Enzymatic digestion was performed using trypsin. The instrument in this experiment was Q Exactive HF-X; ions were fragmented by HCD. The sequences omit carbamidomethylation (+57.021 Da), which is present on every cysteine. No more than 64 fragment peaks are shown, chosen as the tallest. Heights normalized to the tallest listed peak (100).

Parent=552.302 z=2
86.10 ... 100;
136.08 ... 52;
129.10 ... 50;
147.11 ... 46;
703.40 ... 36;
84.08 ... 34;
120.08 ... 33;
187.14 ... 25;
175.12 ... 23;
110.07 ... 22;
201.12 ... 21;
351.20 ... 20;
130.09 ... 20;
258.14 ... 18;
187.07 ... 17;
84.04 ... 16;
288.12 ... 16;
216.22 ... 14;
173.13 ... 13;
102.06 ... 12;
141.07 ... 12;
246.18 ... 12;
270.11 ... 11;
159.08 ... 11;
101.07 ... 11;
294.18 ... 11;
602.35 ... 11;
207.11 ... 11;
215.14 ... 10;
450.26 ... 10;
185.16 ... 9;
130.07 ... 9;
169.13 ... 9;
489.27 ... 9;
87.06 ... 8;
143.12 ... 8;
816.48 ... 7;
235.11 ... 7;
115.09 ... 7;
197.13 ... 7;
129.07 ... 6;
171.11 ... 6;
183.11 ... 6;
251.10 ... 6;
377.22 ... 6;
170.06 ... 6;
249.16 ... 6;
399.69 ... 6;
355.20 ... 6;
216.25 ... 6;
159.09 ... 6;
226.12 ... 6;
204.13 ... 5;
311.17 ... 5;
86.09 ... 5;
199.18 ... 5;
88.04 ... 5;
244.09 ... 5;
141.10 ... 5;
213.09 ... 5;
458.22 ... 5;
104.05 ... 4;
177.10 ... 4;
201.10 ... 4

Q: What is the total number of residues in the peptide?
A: Residue count: 10.

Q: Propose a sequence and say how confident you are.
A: ADTLTLNEVK (confident, 99%)

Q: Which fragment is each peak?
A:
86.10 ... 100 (imm(L/I));
136.08 ... 52 (?);
129.10 ... 50 (y1-H2O);
147.11 ... 46 (y1);
703.40 ... 36 (y6);
84.08 ... 34 (imm(K-NH3));
120.08 ... 33 (?);
187.14 ... 25 (?);
175.12 ... 23 (?);
110.07 ... 22 (?);
201.12 ... 21 (?);
351.20 ... 20 (?);
130.09 ... 20 (y1-NH3);
258.14 ... 18 (?);
187.07 ... 17 (b2);
84.04 ... 16 (imm(E-H2O));
288.12 ... 16 (b3);
216.22 ... 14 (?);
173.13 ... 13 (?);
102.06 ... 12 (imm(E));
141.07 ... 12 (?);
246.18 ... 12 (y2);
270.11 ... 11 (b3-H2O);
159.08 ... 11 (a2);
101.07 ... 11 (?);
294.18 ... 11 (?);
602.35 ... 11 (y5);
207.11 ... 11 (?);
215.14 ... 10 (?);
450.26 ... 10 (y8-H2O++);
185.16 ... 9 (?);
130.07 ... 9 (?);
169.13 ... 9 (?);
489.27 ... 9 (y4);
87.06 ... 8 (imm(N));
143.12 ... 8 (?);
816.48 ... 7 (y7);
235.11 ... 7 (?);
115.09 ... 7 (?);
197.13 ... 7 (?);
129.07 ... 6 (?);
171.11 ... 6 (?);
183.11 ... 6 (?);
251.10 ... 6 (?);
377.22 ... 6 (?);
170.06 ... 6 (?);
249.16 ... 6 (?);
399.69 ... 6 (?);
355.20 ... 6 (?);
216.25 ... 6 (?);
159.09 ... 6 (?);
226.12 ... 6 (?);
204.13 ... 5 (?);
311.17 ... 5 (?);
86.09 ... 5 (?);
199.18 ... 5 (?);
88.04 ... 5 (imm(D));
244.09 ... 5 (?);
141.10 ... 5 (?);
213.09 ... 5 (?);
458.22 ... 5 (int TLNE);
104.05 ... 4 (?);
177.10 ... 4 (?);
201.10 ... 4 (?)